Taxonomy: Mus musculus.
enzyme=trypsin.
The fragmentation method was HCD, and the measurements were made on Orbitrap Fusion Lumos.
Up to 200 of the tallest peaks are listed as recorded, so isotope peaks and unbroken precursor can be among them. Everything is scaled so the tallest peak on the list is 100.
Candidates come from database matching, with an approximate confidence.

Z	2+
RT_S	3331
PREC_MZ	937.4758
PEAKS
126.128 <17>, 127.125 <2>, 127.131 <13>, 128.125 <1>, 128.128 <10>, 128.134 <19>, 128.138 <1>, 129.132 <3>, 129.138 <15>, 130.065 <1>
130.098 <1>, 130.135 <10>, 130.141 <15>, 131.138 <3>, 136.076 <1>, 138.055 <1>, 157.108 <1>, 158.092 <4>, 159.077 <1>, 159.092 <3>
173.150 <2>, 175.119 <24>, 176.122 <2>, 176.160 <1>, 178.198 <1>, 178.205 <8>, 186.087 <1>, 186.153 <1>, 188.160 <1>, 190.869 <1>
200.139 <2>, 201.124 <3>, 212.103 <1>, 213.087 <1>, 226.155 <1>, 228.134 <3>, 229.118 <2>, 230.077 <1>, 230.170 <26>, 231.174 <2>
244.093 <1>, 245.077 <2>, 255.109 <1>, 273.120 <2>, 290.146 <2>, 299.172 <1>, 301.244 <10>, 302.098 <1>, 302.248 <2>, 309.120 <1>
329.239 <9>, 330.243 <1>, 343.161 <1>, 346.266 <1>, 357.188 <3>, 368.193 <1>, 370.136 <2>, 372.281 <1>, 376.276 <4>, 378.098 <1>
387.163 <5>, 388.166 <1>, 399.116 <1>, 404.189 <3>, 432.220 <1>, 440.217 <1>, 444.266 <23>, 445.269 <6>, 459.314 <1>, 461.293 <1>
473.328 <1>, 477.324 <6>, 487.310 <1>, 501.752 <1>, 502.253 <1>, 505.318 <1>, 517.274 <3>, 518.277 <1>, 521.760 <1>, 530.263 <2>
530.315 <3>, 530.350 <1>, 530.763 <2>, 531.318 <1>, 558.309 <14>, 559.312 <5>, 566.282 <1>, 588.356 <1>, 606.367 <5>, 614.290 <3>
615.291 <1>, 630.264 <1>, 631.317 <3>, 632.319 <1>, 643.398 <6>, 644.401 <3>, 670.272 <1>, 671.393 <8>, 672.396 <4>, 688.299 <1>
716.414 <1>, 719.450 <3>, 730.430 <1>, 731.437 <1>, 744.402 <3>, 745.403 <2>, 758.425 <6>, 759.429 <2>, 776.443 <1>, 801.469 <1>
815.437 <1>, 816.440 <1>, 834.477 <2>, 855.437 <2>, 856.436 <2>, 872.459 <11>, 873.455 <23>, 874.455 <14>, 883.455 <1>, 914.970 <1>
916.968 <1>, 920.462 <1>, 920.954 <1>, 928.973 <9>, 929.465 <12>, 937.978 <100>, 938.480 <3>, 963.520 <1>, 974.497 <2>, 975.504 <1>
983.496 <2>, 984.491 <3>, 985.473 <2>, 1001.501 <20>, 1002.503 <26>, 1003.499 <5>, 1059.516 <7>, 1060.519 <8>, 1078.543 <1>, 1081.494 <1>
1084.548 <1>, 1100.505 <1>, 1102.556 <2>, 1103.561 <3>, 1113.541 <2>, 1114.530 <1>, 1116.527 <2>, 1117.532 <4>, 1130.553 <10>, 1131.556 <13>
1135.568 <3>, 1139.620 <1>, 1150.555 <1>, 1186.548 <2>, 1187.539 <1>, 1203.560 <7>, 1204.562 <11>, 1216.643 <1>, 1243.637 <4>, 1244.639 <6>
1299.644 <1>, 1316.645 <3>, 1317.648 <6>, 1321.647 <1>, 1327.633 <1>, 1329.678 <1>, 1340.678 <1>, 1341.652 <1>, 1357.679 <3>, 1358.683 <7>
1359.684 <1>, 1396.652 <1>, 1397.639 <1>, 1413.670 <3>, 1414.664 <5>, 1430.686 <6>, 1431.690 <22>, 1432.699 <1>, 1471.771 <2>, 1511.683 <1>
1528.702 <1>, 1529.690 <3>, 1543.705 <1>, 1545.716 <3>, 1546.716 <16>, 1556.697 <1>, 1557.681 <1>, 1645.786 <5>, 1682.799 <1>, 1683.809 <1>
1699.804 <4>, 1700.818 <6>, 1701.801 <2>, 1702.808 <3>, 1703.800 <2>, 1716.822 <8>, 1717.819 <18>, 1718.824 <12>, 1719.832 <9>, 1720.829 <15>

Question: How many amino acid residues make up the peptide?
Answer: 15 residues in total.

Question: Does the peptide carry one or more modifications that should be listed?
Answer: Yes, as follows: a TMT 6/10/11-plex tag on the N-terminus.

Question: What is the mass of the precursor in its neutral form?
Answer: First m/z − 1.00728, then × 2: 1872.937 Da.

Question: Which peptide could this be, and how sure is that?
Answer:
1) (tmt)-VDNLSDEGALNINDR [0.99]

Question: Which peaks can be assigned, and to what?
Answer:
| m/z | ion |
|---|---|
| 230.170 | tag ion |
| 1002.503 | b7 |
| 175.119 | y1 |
| 873.455 | b6 |
| 444.266 | b2 |
| 1001.501 | y9 |
| 128.134 | reporter |
| 126.128 | reporter |
| 129.138 | reporter |
| 130.141 | reporter |
| 874.455 | b6 13C |
| 558.309 | b3 |
| 127.131 | reporter |
| 1131.556 | b9 13C |
| 872.459 | y8 |
| 301.244 | a1 |
| 130.135 | reporter |
| 1130.553 | b9 |
| 128.128 | reporter |
| 329.239 | b1 |
| 1060.519 | b8 13C |
| 671.393 | b4 |
| 1059.516 | b8 |
| 1203.560 | y11 |
| 445.269 | b2 13C |
| 643.398 | a4 |
| 1430.686 | y13 |
| 1244.639 | b10 13C |
| 758.425 | b5 |
| 387.163 | y3-NH3 |
| 1003.499 | b7 13C |
| 559.312 | b3 13C |
| 158.092 | y1-NH3 |
| 1243.637 | b10 |
| 672.396 | b4 13C |
| 228.134 | internal NL |
| 984.491 | b7-H2O |
| 201.124 | internal LS |
| 644.401 | a4 13C |
| 614.290 | y5-NH3 |
| 631.317 | y5 |
| 131.138 | reporter |
| 744.402 | y6 |
| 517.274 | y4 |
| 129.132 | reporter |
| 1413.670 | y13-NH3 |
| 1357.679 | b11 |
| 404.189 | y3 |
| 1545.716 | y14 |
| 1316.645 | y12 |
| 530.315 | a3 |
| 1116.527 | y10 |
| 127.125 | reporter |
| 231.174 | tag ion 13C |
| 759.429 | b5 13C |
| 273.120 | y2-NH3 |
| 1102.556 | a9 |
| 290.146 | y2 |
| 176.122 | y1 13C |
| 983.496 | y9-H2O |
| 302.248 | a1 13C |
| 745.403 | y6 13C |
| 200.139 | internal NL-CO |
| 855.437 | b6-H2O |
| 245.077 | internal DE |
| 985.473 | b7-NH3 |
| 974.497 | a7 |
| 531.318 | a3 13C |
| 1683.809 | b14-NH3 13C |
| 230.077 | internal DN |
| 1528.702 | y14-NH3 |
| 632.319 | y5 13C |
| 815.437 | y7 |
| 302.098 | internal DEG |
| 816.440 | y7 13C |
| 330.243 | b1 13C |
| 518.277 | y4 13C |
| 975.504 | a7 13C |
| 615.291 | y5-NH3 13C |
| 343.161 | internal DNL |
| 388.166 | y3-NH3 13C |
| 1682.799 | b14-NH3 |
| 299.172 | internal ALN |
| 128.138 | reporter |
| 128.125 | reporter |
| 1329.678 | a11 |
| 730.430 | a5 |
| 157.108 | y1-H2O |

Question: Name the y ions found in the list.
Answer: y1, y2, y3, y4, y5, y6, y7, y8, y9, y10, y11, y12, y13 and y14.

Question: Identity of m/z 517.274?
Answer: m/z 517.274: y4, the last 4 residues (INDR), charge 1+.

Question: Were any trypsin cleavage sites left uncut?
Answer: No missed cleavages.